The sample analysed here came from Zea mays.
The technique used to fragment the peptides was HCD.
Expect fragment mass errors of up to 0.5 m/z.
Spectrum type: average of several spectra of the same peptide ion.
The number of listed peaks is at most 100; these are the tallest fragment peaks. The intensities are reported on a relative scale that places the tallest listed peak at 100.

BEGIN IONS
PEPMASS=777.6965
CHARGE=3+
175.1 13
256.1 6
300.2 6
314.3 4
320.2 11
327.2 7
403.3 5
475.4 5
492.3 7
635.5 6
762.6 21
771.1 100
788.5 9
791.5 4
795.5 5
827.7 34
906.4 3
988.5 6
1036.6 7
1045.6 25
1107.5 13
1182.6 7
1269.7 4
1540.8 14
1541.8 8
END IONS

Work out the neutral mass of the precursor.
In daltons, 2330.068, from (m/z − 1.00728) × 3.

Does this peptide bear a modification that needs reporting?
Negative.

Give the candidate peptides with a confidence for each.
FGDTAWLPSSSHGSLNAQQGDR - high, 99%

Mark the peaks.
  175.1 y1
  320.2 b3
  403.3 b4-H2O
  475.4 y4
  492.3 b5
  635.5 y12 2+
  771.1 y15 2+
  788.5 y7
  791.5 b7
  827.7 y16 2+
  988.5 y9
  1045.6 y10
  1182.6 y11
  1269.7 y12
  1540.8 y15
  1541.8 y15 isotope

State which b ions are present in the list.
b3, b5 and b7.